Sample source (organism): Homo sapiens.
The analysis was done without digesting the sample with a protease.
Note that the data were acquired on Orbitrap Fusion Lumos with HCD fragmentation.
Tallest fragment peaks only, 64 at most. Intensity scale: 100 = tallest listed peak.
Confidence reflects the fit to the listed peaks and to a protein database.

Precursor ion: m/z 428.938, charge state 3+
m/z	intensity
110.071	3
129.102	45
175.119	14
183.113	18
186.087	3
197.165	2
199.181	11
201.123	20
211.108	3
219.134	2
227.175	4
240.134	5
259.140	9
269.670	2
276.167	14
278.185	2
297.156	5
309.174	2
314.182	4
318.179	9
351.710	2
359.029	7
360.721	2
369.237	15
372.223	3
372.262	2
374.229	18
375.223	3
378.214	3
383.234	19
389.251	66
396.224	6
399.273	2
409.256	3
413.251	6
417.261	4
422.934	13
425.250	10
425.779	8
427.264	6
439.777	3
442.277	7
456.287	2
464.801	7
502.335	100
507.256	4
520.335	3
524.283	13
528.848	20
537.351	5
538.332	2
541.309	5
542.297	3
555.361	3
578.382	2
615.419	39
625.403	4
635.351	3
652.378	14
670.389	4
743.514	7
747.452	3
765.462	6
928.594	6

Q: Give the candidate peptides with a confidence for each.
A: EVKGQKLIITR
Estimated confidence: secure

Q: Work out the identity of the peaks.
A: 502.335 y4; 389.251 y3; 615.419 y5; 201.123 a2; 528.848 y9^2; 383.234 b7-H2O^2; 652.378 b6-H2O; 276.167 y2; 175.119 y1; 422.934 precursor-H2O^3; 524.283 b5-H2O; 199.181 LI-CO internal; 259.140 y2-NH3; 464.801 y8^2; 743.514 y6; 442.277 KGQK internal; 413.251 VKGQ internal; 928.594 y8; 396.224 b4-H2O; 427.264 GQKL internal; 765.462 b7-H2O; 670.389 b6; 227.175 LI internal; 314.182 KGQ internal; 520.335 y9-NH3^2; 211.108 b2-H2O; 439.777 b8-H2O^2; 542.297 b5; 372.223 y3-NH3; 186.087 GQ internal; 578.382 y10^2; 456.287 y8-NH3^2; 372.262 y6^2

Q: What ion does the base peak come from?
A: What appears at m/z 502.335 is y4, namely the last 4 residues (IITR), charge 1+.

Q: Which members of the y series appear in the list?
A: y1, y2, y3, y4, y5, y6, y8, y9 and y10.